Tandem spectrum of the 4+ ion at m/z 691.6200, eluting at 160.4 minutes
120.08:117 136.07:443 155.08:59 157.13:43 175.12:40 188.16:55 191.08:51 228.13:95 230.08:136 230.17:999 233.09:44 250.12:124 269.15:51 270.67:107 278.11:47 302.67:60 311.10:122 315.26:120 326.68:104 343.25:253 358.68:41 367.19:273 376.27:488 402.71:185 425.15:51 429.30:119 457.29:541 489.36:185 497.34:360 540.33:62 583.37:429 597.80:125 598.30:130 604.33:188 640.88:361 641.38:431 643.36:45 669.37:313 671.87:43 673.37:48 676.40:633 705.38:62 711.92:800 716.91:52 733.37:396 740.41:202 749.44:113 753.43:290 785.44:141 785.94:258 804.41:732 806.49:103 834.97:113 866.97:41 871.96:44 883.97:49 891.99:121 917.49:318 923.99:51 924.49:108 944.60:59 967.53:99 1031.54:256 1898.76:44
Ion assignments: 376.27 is y_1; 489.36 is y_2; 497.34 is y_4++; 583.37 is y_6++; 640.88 is y_7++; 676.40 is y_8++; 711.92 is y_9++; 785.44 is y_10++; 866.97 is y_11++; 923.99 is y_12++; 343.25 is b_1; 457.29 is b_2; 604.33 is b_3; 733.37 is b_4; 804.41 is b_5; 917.49 is b_6; 1031.54 is b_7; 753.43 is y_10-CH4SO++; 834.97 is y_11-CH4SO++; 891.99 is y_12-CH4SO++; 540.33 is b_3-CH4SO; 669.37 is b_4-CH4SO; 740.41 is b_5-CH4SO; 967.53 is b_7-CH4SO; 315.26 is a_1; 429.30 is a_2; 705.38 is a_4; 228.13 is internal IN; 250.12 is internal NY-CO; 278.11 is internal NY; 311.10 is internal YM[+15.9949]; 425.15 is internal NYM[+15.9949]; 120.08 is imm(F); 136.07 is imm(Y); 230.17 is tag ion; 641.38 is y_7++ isotope; 785.94 is y_10++ isotope; 924.49 is y_12++ isotope
Proposed sequence: [+229.1629]-LNM[+15.9949]EAINYM[+15.9949]AADGDFK[+229.1629]IK[+229.1629]
P(correct): 99%
Not ruled out: none
Modifications: a TMT 6/10/11-plex tag on the N-terminus, oxidation on M3, oxidation on M9, a TMT 6/10/11-plex tag on K16 and a TMT 6/10/11-plex tag on K18
Elemental formula: C114[13C]12H202N25[15N]3O36S2
Theoretical neutral mass: 2762.4592 Da
Matched intensity: 83%
Neutral mass: 2762.451 Da
Order taken from the database: G13-D14, F15-K16

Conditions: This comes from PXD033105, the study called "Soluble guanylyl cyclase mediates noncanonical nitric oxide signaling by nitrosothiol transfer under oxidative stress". Organisms in this study: Mus musculus and Rattus norvegicus. Enzymatic digestion was performed using trypsin. Note that the instrument was Q Exactive HF.